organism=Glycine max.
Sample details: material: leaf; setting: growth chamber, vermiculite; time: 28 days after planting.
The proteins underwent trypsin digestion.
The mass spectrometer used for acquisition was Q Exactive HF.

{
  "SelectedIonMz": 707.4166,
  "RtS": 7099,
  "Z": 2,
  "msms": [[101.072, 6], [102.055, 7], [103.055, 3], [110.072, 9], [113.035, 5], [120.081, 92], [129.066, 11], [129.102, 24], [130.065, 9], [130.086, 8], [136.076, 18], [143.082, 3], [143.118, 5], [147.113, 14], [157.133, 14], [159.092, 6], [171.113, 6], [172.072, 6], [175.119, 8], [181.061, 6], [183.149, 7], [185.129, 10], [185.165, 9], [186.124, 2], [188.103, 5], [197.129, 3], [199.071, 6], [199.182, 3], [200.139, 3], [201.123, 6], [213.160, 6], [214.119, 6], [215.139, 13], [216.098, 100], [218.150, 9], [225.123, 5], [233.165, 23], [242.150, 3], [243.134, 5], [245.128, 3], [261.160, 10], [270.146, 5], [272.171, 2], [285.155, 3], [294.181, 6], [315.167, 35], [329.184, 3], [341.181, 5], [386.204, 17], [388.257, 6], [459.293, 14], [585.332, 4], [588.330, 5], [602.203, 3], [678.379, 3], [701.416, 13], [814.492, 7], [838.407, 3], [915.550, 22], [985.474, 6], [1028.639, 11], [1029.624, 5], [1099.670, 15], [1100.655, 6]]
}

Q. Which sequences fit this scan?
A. TNVAITLLEAGLAK
Probability correct: 0.99

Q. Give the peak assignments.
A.
- int AG-CO, 101.072
- Imm-E, 102.055
- int AG, 129.066
- y1-H2O, 129.102
- y1-NH3, 130.086
- int VA-CO, 143.118
- y1, 147.113
- int AI-CO, 157.133
- int VA, 171.113
- int AI, 185.129
- int NV-CO, 186.124
- a2, 188.103
- int IT-H2O, 197.129
- b2-NH3, 199.071
- y2-H2O, 200.139
- y2-NH3, 201.123
- int NV, 214.119
- int IT, 215.139
- b2, 216.098
- y2, 218.150
- int LE-H2O, 225.123
- int AGL, 242.150
- int LE, 243.134
- int NVA, 285.155
- b3, 315.167
- b4, 386.204
- y4, 388.257
- y5, 459.293
- y6, 588.330
- y7, 701.416
- y9, 915.550
- y10, 1028.639
- y11, 1099.670

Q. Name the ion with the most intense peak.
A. That peak, m/z 216.098, is b2: the first 2 residues (TN), charge 1+.

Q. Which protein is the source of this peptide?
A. Ribonuclease (LOC100794481, I1KBV2), residues 668 to 681 (other genes whose proteins hold it: 1).

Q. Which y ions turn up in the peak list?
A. y1, y2, y4, y5, y6, y7, y9, y10 and y11.